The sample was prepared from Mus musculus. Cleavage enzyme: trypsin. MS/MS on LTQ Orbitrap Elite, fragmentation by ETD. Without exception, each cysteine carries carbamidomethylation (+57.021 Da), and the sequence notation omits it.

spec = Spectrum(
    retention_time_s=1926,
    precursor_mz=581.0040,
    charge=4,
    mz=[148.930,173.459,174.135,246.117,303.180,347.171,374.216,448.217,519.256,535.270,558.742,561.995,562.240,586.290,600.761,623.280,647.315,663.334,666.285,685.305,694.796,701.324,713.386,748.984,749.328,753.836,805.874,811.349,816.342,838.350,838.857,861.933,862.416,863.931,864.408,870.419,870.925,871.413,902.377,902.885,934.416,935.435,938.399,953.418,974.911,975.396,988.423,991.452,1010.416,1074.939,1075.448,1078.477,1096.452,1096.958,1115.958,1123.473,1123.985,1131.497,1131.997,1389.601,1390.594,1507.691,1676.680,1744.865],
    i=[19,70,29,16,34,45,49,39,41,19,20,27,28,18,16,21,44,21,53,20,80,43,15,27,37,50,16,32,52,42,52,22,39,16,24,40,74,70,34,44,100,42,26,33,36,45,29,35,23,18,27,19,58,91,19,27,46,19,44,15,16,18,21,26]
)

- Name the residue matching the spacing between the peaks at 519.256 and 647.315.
  A gap of 128.059 fits glutamine (Q), residue mass 128.059.

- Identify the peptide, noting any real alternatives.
  READPDDHYQSGEGTQATTDK (99%)

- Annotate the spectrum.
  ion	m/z
c1	174.135
z2	246.117
c2	303.180
z3	347.171
c3	374.216
z4	448.217
z5	519.256
y5	535.270
c9++	558.742
c5	586.290
z6	647.315
y6	663.334
c11++	666.285
z13++	685.305
c12++	694.796
c6	701.324
z14++	753.836
z15++	811.349
c7	816.342
c15++	838.350
c15++ 13C	838.857
c16++	902.377
c16++ 13C	902.885
z9	934.416
z9+H	935.435
c8	953.418
z18++	974.911
c18++	988.423
z10	991.452
z19++	1010.416
z20++	1074.939
z20++ 13C	1075.448
z11	1078.477
c20++	1096.452
c20++ 13C	1096.958

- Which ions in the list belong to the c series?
  c1, c2, c3, c5, c6, c7, c8, c9, c11, c12, c15, c16, c18 and c20.